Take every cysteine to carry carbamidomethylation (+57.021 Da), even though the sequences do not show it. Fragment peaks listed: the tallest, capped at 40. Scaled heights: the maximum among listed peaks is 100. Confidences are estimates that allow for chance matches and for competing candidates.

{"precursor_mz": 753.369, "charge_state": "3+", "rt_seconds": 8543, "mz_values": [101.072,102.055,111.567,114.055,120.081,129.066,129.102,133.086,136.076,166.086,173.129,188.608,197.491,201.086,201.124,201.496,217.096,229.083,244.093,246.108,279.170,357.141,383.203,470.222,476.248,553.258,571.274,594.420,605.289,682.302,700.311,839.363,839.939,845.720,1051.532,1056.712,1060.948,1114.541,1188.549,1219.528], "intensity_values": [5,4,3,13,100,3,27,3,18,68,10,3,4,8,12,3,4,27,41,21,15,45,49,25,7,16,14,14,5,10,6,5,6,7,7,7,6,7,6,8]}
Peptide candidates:
1. [+42.0106]-ADQLTEEQIAEFKEAFSLF [fairly confident, 90%]
Calculated mass: 2257.0790 Da | Explained intensity: 66% | Bonds covered: 8 of 18 | Neutral mass: 2257.085 Da
Explained peaks:
| m/z | ion |
|---|---|
| 101.072 | imm Q |
| 102.055 | imm E |
| 114.055 | b1 |
| 120.081 | imm F |
| 166.086 | y1 |
| 173.129 | internal SL-CO |
| 201.086 | a2 |
| 201.124 | internal SL |
| 229.083 | b2 |
| 244.093 | internal DQ |
| 279.170 | y2 |
| 357.141 | b3 |
| 470.222 | b4 |
| 476.248 | internal AEFK |
| 553.258 | b5-H2O |
| 571.274 | b5 |
| 682.302 | b6-H2O |
| 700.311 | b6 |

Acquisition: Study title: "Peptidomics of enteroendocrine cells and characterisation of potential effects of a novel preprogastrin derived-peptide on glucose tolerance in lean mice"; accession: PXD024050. Sample from Mus musculus. Peptidomics of mouse enteroendocrine cells (FACS-purified NeuroD1/YFP-positive cells), gastrointestinal tissue and primary intestinal culture supernatants to identify novel gut-derived peptides. Designs include regional comparison along the gut, basal versus forskolin/IBMX/glucose-stimulated secretion, and lean versus high fat diet-fed mice. Selected candidate peptides were then tested in vivo for effects on glucose tolerance. These peptides were analyzed without prior protease digestion. Spectra were acquired on Q Exactive.